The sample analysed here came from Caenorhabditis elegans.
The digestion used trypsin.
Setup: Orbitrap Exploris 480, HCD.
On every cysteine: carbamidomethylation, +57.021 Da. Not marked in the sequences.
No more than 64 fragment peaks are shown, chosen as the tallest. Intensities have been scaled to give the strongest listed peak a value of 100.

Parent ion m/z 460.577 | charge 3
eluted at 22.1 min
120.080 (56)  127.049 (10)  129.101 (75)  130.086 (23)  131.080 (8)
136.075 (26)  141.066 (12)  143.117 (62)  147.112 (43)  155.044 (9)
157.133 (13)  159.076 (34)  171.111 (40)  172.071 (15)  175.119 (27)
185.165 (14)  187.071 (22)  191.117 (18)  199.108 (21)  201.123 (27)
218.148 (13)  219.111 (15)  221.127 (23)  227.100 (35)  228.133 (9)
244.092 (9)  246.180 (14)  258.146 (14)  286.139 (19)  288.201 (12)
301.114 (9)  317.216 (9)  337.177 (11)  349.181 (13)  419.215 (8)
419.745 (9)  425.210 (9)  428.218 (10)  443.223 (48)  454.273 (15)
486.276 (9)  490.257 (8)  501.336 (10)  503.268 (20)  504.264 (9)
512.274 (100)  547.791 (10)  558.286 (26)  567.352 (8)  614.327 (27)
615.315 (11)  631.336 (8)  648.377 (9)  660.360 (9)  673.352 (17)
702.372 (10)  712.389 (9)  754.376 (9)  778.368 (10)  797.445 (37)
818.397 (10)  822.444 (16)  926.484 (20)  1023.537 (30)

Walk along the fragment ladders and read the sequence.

At charge 3+, a precursor m/z of 460.577 gives a neutral mass of 1378.709 Da.

y series, C-terminal end first, starting from the mass of water plus a proton (19.018):
y1 147.112: +128.094 = K
y2 246.180: +99.068 = V
y3 317.216: +71.036 = A
y4 454.273: +137.057 = H
y5 567.352: +113.079 = L/I
y7 797.445: +230.093 = a gap that may be E + T, or M + V (this step gives no order)
y8 926.484: +129.039 = E
y9 1023.537: +97.053 = P
Last y ion to whole peptide (MH+): 356.18 = unidentified residues

b fragments, read from the N-terminus, starting with one proton (1.007):
b2 171.111: +170.104 = a gap that may be A + V, or G + L/I (this step gives no order)
b3 286.139: +115.028 = D

b 286.139 plus y 1023.537 differs from the neutral mass plus two protons by 71.05 = A

Together the steps give [gap 170.104]DAPE[gap 230.093]LHAVK, with each open stretch written as its mass. I and L are not distinguished.

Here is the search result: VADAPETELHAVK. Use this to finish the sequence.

- VA: calculated 170.106, observed 170.104
- TE: calculated 230.090, observed 230.093
Its calculated mass is 1378.709 Da, and the precursor gives 1378.709.

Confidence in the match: 99%
Peak assignments:
  129.101 y1-18
  130.086 y1-17
  143.117 a2
  147.112 y1
  171.111 b2
  246.180 y2
  258.146 a3
  286.139 b3
  317.216 y3
  454.273 y4
  503.268 y9-18^2
  512.274 y9^2
  547.791 y10^2
  567.352 y5
  797.445 y7
  926.484 y8
  1023.537 y9